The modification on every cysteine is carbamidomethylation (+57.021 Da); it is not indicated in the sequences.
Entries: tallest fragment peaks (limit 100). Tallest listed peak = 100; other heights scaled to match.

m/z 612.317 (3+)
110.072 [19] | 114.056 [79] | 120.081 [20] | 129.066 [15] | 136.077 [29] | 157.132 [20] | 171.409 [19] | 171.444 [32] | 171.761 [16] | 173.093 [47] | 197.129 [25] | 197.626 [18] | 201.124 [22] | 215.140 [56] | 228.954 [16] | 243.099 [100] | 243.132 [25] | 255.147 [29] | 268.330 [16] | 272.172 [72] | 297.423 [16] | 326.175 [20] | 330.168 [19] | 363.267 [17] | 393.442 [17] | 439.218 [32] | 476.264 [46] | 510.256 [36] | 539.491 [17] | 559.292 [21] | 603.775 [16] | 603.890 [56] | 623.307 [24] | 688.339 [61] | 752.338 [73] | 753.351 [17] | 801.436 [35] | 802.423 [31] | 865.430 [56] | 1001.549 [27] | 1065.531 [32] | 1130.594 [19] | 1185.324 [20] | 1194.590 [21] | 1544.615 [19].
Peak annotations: y2 +PR 272.172, y4 +GF 476.264, y5 +M[Oxidation] 623.307, y6 +E 752.338, y7 +I 865.430, y9 +SL 1065.531, y10 +E 1194.590, b1 +[Acetyl]-A 114.056, b2 +E 243.099, y2-NH3 255.147, y9-CH4SO 1001.549, y10-CH4SO 1130.594, b4-H2O 439.218, b5-H2O 510.256, int(TA) 173.093, int(LT-H2O) 197.129, int(SL) 201.124, int(LT) 215.140, int(LES) 330.168, F immonium 120.081
Candidate peptides: {"[Acetyl]-AELTALESLIEM[Oxidation]GFPR": "very high"}
Modifications: acetylation on the N-terminus and oxidation on M12; Cleavages seen: 9 of 15; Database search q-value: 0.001; Residues the ladder does not order: L3-L6, S8-L9, G13-F14, P15-R16

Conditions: The specimen is from Homo sapiens. The sample: strain: 293T; material: cell lysate; genotype: FLAG-DDHD2 overexpression; treatment: oleic acid; extract: anti-FLAG immunoprecipitation. Peptides were generated by digestion with trypsin. Precursors were fragmented using HCD; instrument: Orbitrap Fusion Lumos.